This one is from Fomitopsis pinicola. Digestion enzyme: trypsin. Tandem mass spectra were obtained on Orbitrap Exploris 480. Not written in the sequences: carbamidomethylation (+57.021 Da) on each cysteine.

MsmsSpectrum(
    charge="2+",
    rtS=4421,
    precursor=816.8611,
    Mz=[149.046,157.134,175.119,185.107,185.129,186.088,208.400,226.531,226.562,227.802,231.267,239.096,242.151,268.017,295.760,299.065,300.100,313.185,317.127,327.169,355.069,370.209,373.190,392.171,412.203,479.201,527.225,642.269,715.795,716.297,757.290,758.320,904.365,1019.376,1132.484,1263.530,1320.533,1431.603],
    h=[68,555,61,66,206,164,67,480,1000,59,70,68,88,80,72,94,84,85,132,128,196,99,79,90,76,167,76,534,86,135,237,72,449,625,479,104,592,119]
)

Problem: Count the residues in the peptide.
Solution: 14 residues long.

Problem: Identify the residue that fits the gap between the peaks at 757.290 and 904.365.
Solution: With a residue mass of 147.068, phenylalanine (F) matches the gap of 147.075.

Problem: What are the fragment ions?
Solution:
1019.376: y8
1320.533: y11
157.134: a2
642.269: y5
1132.484: y9
904.365: y7
757.290: y6
185.129: b2
479.201: y4
186.088: int. QG
716.297: y12-NH3^2
317.127: int. QGM
1263.530: y10
370.209: b4
392.171: y3
242.151: int. IQ
715.795: y12-H2O^2
313.185: b3
175.119: y1

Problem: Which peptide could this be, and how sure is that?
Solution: AIQGMLDFDYSCGR - 99%